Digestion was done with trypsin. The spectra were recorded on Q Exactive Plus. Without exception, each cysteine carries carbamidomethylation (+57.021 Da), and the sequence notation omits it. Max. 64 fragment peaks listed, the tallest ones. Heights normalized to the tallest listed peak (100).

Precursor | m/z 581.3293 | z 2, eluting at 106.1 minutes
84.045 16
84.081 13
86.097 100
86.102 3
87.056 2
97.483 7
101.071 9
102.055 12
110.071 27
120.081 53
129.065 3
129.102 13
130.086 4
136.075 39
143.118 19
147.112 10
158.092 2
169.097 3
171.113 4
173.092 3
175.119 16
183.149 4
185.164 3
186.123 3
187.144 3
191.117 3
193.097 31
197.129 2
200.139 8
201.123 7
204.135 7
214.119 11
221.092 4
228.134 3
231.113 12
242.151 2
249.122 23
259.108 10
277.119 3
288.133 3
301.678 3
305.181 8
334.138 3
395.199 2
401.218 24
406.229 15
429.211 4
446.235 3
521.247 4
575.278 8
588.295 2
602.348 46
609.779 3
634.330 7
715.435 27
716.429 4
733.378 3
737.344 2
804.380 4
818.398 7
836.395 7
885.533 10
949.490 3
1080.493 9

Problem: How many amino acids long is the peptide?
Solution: Number of residues: 11.

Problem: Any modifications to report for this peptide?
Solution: No, nothing to report.

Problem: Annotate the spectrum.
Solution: 86.097 = imm(L/I), 120.081 = imm(F), 602.348 = y6, 715.435 = y7, 249.122 = a2, 143.118 = internal-GI-CO, 84.045 = imm(E-H2O), 406.229 = y4, 129.102 = y1-H2O, 84.081 = imm(K-NH3), 102.055 = a1, 147.112 = y1, 259.108 = b2-H2O, 885.533 = y9, 305.181 = y3, 204.135 = y2, 201.123 = internal-VT, 171.113 = internal-GI, 429.211 = b4-H2O, 130.086 = y1-NH3, 301.678 = y6++, 334.138 = b3, 277.119 = b2, 186.123 = y2-H2O, 197.129 = internal-PV

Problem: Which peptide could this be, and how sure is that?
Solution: EFGILPVTTGK, firm

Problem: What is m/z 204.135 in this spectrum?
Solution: Ion: y2. m/z: 204.135. Corresponds to the last 2 residues (GK), charge 1+.